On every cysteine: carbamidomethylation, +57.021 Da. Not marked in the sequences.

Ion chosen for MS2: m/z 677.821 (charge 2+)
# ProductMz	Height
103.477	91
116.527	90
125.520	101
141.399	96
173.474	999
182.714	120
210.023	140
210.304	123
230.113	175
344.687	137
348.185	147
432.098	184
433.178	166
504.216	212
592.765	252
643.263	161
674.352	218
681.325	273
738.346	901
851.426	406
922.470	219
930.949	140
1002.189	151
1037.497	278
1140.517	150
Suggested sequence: AVM[Oxidation]DALGSVM[Oxidation]SNK
Estimated confidence: confident
Modifications: oxidation on M3 and oxidation on M10
Elemental formula: C54H95N15O21S2
Theoretical neutral mass: 1353.6268 Da
Share of listed intensity explained: 52%
Cleavages seen: 7 of 12
Taxon: Schizosaccharomyces japonicus
Observed mass: 1353.627 Da
Order taken from the database: A1-V2, S8-M10, S11-K13
Annotated peaks: 348.185 y3 | 681.325 y6 | 738.346 y7 | 851.426 y8 | 922.470 y9 | 1037.497 y10 | 592.765 y11++ | 433.178 b4 | 504.216 b5 | 674.352 y7-CH4SO

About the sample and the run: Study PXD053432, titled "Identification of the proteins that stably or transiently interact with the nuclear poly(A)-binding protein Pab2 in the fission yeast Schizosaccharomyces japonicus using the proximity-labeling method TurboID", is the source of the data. The origin of the sample is Schizosaccharomyces japonicus. Sample details: material: vegetative cells; genotype: Pab2-TurboID fusion; treatment: bait: Pab2-TurboID proximity labeling; extract: streptavidin enrichment of biotinylated proteins. The sample was digested using trypsin. Instrument used: Orbitrap Fusion. Fragmentation used: HCD.